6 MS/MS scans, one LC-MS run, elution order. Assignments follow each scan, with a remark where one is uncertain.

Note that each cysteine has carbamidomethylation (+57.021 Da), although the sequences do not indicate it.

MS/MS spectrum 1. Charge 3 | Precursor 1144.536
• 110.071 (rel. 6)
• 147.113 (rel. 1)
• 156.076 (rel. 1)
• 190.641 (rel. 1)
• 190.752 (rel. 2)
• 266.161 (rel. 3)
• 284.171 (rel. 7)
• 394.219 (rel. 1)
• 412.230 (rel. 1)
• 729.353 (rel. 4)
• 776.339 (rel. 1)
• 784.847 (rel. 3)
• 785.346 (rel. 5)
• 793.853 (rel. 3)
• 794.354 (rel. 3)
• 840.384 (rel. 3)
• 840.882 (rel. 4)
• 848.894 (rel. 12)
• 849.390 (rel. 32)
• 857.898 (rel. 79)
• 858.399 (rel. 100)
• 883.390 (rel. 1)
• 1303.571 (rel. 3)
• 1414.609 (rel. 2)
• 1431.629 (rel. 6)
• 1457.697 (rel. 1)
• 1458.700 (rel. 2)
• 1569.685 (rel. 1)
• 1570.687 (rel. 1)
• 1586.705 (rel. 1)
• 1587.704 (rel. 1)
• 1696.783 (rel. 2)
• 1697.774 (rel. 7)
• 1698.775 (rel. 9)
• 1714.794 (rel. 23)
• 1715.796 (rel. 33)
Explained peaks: none made
Peptide: unidentified

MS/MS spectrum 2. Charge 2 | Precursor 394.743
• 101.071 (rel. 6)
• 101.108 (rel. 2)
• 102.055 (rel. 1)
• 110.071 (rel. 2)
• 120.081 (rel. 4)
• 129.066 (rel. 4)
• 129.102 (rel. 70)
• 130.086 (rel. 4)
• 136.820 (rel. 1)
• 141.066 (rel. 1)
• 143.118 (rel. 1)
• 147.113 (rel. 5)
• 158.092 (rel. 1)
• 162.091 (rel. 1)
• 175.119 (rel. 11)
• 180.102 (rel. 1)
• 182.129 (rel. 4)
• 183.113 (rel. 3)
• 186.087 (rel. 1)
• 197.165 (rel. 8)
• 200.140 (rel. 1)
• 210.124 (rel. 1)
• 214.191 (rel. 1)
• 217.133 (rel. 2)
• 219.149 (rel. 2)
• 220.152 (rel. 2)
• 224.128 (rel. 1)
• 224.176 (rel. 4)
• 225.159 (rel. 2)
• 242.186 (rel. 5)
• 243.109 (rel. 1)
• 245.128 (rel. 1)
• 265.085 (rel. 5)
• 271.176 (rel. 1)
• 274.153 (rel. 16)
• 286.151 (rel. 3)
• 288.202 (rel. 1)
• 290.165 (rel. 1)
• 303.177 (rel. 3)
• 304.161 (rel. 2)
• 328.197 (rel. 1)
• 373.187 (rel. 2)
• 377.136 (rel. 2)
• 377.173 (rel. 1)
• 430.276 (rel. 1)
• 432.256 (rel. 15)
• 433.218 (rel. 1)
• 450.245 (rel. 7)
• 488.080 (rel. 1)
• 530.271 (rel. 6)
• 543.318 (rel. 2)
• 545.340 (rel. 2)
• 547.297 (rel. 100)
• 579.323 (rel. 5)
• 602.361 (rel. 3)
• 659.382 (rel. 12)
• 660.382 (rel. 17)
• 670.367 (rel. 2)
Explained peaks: none made
Peptide: no reliable match

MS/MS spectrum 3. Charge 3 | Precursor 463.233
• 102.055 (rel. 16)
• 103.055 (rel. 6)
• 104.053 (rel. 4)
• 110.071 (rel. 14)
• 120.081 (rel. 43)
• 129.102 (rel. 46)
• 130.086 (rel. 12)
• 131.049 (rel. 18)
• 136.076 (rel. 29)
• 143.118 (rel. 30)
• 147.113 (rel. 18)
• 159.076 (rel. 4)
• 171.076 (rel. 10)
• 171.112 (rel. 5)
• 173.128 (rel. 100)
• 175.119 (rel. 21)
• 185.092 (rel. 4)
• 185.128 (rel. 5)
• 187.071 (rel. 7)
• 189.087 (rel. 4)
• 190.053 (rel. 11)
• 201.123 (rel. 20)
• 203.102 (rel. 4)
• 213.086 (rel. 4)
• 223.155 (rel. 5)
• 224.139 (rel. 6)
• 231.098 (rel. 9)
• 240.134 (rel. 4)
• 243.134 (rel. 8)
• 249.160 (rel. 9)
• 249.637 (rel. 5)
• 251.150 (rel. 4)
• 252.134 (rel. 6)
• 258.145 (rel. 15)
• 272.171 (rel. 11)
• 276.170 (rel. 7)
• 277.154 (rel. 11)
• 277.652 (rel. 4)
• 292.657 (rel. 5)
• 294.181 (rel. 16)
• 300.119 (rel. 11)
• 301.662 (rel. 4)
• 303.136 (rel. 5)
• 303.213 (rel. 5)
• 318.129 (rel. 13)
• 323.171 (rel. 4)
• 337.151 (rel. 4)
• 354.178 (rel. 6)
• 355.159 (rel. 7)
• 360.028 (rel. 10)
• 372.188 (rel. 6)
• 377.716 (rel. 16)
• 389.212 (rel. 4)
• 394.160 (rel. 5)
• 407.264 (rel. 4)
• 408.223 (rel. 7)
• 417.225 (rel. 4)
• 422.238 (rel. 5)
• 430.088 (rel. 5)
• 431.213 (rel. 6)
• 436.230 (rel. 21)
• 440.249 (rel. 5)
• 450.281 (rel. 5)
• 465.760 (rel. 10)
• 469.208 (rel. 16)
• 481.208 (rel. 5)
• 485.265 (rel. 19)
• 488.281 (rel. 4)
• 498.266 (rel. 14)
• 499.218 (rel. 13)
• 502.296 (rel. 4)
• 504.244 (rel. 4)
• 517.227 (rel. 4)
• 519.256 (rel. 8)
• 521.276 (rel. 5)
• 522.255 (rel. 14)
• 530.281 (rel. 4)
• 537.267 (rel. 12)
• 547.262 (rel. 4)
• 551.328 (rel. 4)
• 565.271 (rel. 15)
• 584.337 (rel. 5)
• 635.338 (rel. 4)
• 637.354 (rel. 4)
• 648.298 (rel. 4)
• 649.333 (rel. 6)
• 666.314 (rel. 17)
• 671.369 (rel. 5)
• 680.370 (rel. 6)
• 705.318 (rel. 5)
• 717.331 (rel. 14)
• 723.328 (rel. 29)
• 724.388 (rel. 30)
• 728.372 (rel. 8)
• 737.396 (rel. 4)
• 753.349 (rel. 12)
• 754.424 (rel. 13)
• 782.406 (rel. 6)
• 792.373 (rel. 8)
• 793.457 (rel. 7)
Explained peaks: imm. F 120.081; imm. Y 136.076; y3 436.230; y1 175.119; y5 666.314; imm. E 102.055; y4 565.271; b4 522.255; y6 753.349; y4-H2O 547.262; b4-H2O 504.244; b5 635.338
Peptide: KTEYISTEFNR (confidence 95%)
Modified residues: none
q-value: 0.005

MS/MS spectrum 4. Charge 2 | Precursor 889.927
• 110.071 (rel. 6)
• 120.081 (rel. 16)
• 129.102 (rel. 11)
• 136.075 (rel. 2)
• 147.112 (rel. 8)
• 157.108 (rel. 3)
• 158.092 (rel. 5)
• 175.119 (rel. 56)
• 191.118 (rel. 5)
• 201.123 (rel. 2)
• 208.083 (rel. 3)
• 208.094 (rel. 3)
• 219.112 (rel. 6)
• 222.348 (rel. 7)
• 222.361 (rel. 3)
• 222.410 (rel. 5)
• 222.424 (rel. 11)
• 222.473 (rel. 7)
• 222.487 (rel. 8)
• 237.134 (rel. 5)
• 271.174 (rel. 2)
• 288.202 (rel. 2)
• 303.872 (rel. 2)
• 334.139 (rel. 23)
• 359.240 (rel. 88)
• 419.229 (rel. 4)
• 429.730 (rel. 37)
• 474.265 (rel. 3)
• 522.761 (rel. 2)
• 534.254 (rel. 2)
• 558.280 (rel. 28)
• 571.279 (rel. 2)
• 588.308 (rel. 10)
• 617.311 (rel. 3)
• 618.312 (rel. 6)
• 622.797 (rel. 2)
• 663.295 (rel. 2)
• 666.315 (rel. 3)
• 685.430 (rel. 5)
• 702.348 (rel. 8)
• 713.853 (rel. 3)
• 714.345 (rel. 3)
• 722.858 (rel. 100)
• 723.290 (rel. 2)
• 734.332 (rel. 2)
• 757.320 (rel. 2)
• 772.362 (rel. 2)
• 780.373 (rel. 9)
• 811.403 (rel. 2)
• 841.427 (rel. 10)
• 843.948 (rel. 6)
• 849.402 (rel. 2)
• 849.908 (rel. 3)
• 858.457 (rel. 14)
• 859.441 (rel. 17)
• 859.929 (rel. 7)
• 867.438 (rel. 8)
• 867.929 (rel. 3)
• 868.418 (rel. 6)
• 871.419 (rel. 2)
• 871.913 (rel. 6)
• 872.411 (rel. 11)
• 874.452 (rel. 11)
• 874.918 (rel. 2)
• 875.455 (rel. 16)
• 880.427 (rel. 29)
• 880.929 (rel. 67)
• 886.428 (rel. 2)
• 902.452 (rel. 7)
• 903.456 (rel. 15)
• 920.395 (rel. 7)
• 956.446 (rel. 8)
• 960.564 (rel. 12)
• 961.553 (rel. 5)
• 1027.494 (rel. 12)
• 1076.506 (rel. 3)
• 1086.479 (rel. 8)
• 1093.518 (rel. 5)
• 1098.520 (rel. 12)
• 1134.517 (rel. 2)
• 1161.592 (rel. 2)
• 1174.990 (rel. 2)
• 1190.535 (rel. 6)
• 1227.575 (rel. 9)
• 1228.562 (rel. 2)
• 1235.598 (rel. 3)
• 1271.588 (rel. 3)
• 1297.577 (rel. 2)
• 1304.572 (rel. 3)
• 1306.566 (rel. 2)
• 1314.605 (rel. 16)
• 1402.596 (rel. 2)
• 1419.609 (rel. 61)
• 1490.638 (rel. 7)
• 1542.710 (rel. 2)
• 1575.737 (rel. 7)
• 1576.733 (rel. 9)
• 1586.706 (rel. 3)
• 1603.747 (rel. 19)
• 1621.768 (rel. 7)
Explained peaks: none made
Peptide: unidentified

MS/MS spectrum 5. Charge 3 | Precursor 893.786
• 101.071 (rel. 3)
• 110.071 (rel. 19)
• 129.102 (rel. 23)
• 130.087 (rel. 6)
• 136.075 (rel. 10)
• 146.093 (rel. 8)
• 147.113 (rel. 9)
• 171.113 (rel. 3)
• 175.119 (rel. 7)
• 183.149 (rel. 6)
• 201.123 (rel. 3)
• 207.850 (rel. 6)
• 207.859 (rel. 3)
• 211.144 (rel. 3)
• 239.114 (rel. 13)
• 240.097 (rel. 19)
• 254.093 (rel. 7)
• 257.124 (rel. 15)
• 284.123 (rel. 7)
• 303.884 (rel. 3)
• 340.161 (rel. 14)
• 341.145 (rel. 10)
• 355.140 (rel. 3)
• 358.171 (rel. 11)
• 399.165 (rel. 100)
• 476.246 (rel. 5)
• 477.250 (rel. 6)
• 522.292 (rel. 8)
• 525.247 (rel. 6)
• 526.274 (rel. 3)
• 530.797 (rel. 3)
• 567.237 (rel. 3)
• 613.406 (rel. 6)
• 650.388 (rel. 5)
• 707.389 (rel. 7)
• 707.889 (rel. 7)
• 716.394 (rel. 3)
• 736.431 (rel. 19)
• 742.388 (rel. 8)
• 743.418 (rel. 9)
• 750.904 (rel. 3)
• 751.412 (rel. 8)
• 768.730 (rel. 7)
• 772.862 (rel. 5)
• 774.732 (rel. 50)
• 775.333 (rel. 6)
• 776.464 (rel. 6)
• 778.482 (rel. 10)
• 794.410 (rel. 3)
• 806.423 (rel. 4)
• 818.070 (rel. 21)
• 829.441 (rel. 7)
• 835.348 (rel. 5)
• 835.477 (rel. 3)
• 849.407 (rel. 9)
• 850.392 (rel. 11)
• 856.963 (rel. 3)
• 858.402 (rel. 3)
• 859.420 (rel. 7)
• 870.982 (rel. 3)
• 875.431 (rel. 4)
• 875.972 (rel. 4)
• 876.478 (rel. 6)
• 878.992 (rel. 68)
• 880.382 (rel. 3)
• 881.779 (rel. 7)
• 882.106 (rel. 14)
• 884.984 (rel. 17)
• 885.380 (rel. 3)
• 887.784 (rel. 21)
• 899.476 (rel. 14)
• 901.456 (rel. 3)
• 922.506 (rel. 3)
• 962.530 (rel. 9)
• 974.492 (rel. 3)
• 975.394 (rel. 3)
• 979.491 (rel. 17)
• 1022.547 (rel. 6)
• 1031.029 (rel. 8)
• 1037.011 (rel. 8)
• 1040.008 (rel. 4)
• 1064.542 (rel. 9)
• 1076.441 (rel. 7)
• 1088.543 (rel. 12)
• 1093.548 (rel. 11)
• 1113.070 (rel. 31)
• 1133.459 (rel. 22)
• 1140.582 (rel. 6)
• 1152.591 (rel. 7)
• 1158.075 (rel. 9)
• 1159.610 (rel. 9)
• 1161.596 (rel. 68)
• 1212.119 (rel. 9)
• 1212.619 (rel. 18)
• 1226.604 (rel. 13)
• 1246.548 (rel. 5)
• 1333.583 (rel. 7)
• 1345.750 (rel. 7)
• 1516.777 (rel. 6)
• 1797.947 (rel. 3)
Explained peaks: y21^2 1161.596; y21^3 774.732; y20^2 1113.070; y1-H2O 129.102; precursor-H2O^3 887.784; imm. H 110.071; b2-NH3 240.097; y22^2 13C 1212.619; y17^2 979.491; b2 257.124; y16^2 899.476; b3-H2O 340.161; b2-H2O 239.114; b3 358.171; b3-NH3 341.145; y6 778.482; y22^2 1212.119; y19^2 1064.542; y9 1159.610; y1 147.113; y4 522.292; y21-H2O^2 1152.591; y13 1516.777; internal PPGLC 525.247; y1-NH3 130.087; y7-NH3 876.478; y8 1022.547; y5 650.388; a1 101.071; y16 1797.947; y14^2 794.410
Peptide: QQTPPGLCPLAGNSVHEDKKFLDK (confidence 90%)
Modified residues: only the fixed ones
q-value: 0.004

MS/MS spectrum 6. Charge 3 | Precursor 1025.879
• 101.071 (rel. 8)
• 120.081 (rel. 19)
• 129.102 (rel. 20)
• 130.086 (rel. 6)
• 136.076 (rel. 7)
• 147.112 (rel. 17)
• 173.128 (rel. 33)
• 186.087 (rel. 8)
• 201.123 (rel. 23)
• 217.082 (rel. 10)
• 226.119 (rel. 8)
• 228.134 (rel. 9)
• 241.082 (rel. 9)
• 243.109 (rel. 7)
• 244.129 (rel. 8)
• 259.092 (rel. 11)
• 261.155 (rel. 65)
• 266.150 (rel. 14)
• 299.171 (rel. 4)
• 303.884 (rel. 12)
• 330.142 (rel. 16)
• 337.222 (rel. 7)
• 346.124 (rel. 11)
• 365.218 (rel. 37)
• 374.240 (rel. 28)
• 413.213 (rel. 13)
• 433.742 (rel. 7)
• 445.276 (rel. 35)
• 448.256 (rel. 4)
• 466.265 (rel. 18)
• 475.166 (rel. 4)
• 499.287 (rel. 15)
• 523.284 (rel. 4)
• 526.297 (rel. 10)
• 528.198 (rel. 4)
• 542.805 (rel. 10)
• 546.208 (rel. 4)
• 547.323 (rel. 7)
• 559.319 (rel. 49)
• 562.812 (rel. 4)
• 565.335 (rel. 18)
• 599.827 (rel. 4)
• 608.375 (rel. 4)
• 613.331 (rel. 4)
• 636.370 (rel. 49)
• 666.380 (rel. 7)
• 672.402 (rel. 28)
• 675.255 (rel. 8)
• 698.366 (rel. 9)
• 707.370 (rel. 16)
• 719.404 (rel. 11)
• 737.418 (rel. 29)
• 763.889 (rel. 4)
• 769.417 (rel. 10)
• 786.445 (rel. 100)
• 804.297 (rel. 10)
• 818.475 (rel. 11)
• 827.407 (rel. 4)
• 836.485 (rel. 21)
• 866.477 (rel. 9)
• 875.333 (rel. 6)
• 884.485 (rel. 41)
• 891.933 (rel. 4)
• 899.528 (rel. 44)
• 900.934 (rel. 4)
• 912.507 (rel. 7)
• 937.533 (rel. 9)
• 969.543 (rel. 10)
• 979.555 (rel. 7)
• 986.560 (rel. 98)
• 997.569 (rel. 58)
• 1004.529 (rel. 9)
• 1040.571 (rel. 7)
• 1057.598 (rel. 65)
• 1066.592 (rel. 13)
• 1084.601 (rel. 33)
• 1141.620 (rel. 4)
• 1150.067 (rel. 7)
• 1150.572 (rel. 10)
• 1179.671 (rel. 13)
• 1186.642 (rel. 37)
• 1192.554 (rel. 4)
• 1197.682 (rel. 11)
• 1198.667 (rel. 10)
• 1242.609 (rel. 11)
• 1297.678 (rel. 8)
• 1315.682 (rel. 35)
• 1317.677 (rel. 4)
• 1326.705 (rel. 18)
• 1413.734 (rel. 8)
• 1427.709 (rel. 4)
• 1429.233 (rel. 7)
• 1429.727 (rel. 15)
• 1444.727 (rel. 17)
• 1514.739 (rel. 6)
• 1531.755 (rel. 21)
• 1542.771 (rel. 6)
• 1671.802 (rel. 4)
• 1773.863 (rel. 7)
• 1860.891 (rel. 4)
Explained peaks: none made
Peptide: unidentified

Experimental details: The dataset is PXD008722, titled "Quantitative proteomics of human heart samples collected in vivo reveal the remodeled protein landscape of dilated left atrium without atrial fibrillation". Taxon: Homo sapiens. Proteins were proteolysed with trypsin. The peptide ions were fragmented by HCD; the mass spectrometer was Q Exactive.